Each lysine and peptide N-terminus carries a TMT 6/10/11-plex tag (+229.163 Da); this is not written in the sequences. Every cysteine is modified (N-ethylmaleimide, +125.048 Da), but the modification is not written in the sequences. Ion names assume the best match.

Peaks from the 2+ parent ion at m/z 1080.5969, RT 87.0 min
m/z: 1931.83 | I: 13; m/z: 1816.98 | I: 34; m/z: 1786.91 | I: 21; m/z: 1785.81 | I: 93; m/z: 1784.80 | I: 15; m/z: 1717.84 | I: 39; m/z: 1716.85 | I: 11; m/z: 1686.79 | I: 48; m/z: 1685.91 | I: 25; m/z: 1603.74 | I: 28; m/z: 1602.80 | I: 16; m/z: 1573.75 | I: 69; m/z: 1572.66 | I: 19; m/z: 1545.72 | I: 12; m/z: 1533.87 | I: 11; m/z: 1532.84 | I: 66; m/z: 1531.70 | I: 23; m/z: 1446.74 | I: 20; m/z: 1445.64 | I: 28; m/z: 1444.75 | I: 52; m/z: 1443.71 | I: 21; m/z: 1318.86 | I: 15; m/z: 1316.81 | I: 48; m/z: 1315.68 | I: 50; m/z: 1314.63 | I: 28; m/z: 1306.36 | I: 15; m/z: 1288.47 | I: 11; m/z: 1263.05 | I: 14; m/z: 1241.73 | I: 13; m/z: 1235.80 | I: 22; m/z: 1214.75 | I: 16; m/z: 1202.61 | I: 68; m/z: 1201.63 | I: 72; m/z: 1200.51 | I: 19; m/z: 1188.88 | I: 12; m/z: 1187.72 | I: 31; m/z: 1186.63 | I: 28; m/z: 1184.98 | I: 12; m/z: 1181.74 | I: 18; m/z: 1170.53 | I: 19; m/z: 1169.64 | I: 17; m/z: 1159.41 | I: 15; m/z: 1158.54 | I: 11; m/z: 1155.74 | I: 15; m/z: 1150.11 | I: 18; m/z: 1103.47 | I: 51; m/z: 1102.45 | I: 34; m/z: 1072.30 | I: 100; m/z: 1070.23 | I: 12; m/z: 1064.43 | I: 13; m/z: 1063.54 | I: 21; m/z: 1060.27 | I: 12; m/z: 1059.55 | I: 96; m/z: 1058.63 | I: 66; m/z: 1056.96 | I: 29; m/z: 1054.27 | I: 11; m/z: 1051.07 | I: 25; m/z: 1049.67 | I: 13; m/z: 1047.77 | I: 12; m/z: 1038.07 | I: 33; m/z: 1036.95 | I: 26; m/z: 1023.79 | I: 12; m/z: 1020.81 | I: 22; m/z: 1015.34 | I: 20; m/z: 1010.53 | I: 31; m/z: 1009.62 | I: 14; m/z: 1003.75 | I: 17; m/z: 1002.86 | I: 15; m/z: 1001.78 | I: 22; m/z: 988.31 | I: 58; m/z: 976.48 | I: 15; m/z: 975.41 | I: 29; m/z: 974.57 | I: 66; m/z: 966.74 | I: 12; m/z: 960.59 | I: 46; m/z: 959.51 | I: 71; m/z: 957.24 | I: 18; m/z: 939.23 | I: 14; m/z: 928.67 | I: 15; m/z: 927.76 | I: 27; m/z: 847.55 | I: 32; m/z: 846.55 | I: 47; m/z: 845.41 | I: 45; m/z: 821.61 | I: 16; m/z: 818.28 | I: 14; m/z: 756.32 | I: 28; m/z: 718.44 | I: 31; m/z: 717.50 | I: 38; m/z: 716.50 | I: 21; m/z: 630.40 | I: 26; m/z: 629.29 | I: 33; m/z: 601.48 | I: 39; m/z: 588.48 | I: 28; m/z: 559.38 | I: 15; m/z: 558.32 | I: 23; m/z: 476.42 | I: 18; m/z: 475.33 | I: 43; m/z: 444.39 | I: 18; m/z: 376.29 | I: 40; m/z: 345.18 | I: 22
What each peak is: y1 (376.29), y2 (475.33), y3 (588.48), y4 (717.50), y5 (846.55), y6 (959.51), y7 (1058.63), y8 (1186.63), y9 (1315.68), y10 (1444.75), y11 (1531.70), y12 (1602.80), y13 (1716.85), b1 (345.18), b2 (444.39), b3 (558.32), b4 (629.29), b5 (716.50), b6 (845.41), b7 (974.57), b8 (1102.45), b9 (1201.63), b10 (1314.63), b11 (1443.71), b12 (1572.66), b13 (1685.91), b14 (1784.80), y8-NH3 (1169.64), y2 M+1 (476.42), y5 M+1 (847.55), y6 M+1 (960.59), b7 M+1 (975.41), b9 M+1 (1202.61), y9 M+1 (1316.81), y10 M+1 (1445.64)
Best match: DVNASEEQVLEEIVK
Confidence: 99%
Other candidates: none
PTMs: only the fixed ones | Chemical formula: C88[13C]8H160N20[15N]2O33 | Monoisotopic mass: 2159.1727 Da | Explained intensity: 43% | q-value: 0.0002 | From protein: Acyl-CoA synthetase short-chain family member 3, mitochondrial (Acss3, Q14DH7) | Position in protein: 602-616 | Observed mass: 2159.179 Da | Residues the ladder does not order: none

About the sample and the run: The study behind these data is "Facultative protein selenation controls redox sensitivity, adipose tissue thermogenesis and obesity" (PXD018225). Material from Mus musculus was analysed. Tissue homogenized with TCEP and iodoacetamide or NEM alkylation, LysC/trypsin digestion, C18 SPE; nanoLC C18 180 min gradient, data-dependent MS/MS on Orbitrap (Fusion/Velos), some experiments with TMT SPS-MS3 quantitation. Proteins were cut into peptides with trypsin. The peptide ions were fragmented by CID; the mass spectrometer was LTQ Orbitrap Velos. The fragment scans are low resolution (about ±0.5 m/z).